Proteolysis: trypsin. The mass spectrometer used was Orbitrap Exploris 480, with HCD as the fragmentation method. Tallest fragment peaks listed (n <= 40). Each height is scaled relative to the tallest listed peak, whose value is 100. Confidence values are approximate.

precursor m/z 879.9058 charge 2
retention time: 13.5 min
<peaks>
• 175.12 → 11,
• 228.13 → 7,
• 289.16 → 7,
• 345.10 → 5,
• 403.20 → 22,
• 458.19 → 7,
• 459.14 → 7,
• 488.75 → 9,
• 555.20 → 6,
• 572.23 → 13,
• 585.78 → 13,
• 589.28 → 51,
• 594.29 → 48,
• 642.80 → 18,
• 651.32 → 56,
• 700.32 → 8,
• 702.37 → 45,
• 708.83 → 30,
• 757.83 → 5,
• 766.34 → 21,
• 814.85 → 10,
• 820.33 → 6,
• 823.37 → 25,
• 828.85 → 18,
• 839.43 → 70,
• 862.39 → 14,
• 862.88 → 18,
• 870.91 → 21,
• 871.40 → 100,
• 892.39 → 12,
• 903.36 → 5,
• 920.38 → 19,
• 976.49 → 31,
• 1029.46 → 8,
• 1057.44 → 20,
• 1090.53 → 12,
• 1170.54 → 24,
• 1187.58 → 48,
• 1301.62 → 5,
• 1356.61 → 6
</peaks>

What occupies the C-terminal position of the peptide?
Residue: arginine (R).

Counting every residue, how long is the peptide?
14 amino acid residues.

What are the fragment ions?
175.12 [y1 +R]; 289.16 [y2 +N]; 403.20 [y3 +N]; 589.28 [y4 +W]; 702.37 [y5 +L]; 839.43 [y6 +H]; 976.49 [y7 +H]; 488.75 [y7 2+]; 1090.53 [y8 +N]; 1187.58 [y9 +P]; 594.29 [y9 2+]; 1301.62 [y10 +N]; 651.32 [y10 2+]; 708.83 [y11 2+ +D]; 766.34 [y12 2+ +D]; 823.37 [y13 2+ +N]; 228.13 [b2 +IN]; 458.19 [b4 +DD]; 572.23 [b5 +N]; 920.38 [b8 +PNH]; 1057.44 [b9 +H]; 1170.54 [b10 +L]; 1356.61 [b11 +W]; 585.78 [y9-NH3 2+]; 642.80 [y10-NH3 2+]; 700.32 [y11-NH3 2+]; 757.83 [y12-NH3 2+]; 814.85 [y13-NH3 2+]; 555.20 [b5-NH3]; 903.36 [b8-NH3]; 892.39 [a8]; 1029.46 [a9]; 870.91 [precursor-H2O 2+]; 871.40 [precursor-NH3 2+]; 345.10 [internal-NDD]

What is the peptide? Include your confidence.
INDDNPNHHLWNNR, probability 0.99

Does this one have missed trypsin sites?
The peptide contains none.

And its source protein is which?
Uncharacterized protein (Amuc_1188, B2URC8), residues 11 to 24.

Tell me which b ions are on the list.
b2, b4, b5, b8, b9, b10 and b11.

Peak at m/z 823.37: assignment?
Peak at m/z 823.37, assigned y13 2+: the last 13 residues (NDDNPNHHLWNNR), charge 2+.